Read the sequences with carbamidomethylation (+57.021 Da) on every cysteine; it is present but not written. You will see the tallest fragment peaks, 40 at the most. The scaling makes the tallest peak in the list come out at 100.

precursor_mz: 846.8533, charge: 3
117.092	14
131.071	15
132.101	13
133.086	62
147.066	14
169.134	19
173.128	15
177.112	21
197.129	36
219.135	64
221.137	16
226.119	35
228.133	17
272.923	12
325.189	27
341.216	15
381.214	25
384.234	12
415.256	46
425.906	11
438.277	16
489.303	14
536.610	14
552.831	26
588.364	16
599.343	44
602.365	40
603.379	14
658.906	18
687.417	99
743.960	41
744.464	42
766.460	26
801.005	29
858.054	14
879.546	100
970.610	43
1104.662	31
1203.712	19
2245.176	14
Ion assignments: 132.101 = y1; 169.134 = internal PV-CO; 197.129 = internal PV; 219.135 = y2; 226.119 = internal PQ; 228.133 = internal QV; 325.189 = internal PQV; 341.216 = internal QVL; 381.214 = internal PSPV; 415.256 = y4; 552.831 = b10++; 599.343 = y6; 602.365 = b11++; 658.906 = b12++; 687.417 = b13++; 743.960 = b14++; 744.464 = b14++ 13C; 766.460 = b7; 879.546 = b8; 970.610 = b18++; 1104.662 = b10; 1203.712 = b11
Top candidate: RPLSQLALPQVLGLILNLPSPVSL, probability 90%
Modified residues: none | Elemental formula: C118H204N30O31 | Mass error: +2.8 ppm | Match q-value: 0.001 | Source protein: Josephin-2 (JOSD2, Q8TAC2) | Residues: 91-114 | Taxon: Homo sapiens | Termini: one end was not made by the enzyme | Residues the ladder does not order: R1-A7, P9-Q10, I15-L18, P19-S20, P21-V22

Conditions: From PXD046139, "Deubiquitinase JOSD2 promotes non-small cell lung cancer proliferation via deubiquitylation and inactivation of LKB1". Taxonomy: Homo sapiens. Conditions of this sample: material: cell lysate affinity pull-down. The digest was prepared with trypsin. Tandem mass spectra were obtained on Q Exactive Plus by means of HCD fragmentation.